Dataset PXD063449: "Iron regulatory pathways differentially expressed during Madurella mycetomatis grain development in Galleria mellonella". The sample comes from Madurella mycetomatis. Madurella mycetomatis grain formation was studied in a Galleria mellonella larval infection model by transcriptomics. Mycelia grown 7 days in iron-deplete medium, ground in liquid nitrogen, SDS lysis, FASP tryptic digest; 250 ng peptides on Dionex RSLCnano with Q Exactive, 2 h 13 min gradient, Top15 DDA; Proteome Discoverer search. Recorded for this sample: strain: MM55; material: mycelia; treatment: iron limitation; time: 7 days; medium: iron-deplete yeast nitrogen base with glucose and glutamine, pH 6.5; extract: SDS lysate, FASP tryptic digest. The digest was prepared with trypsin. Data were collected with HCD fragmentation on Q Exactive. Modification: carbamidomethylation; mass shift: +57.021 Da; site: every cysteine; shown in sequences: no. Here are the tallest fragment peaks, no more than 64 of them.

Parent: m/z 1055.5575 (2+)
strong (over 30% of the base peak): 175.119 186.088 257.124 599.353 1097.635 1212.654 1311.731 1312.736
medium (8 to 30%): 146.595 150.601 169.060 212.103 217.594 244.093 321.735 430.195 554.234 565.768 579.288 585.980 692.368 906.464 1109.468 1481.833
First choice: ANALSGDAVVDTANIVPVVER
Probability: 0.90
From protein: Dihydroxyacetone kinase 1 (MMYC01_204206, A0A175W539)
Species: Madurella mycetomatis
Assigned peaks:
y1: 175.119
y5: 599.353
y10: 1097.635
y11: 1212.654
y12: 1311.731
y14: 1481.833
b2: 186.088
b3: 257.124
b2-NH3: 169.060
internal-GDA: 244.093
y12 iso1: 1312.736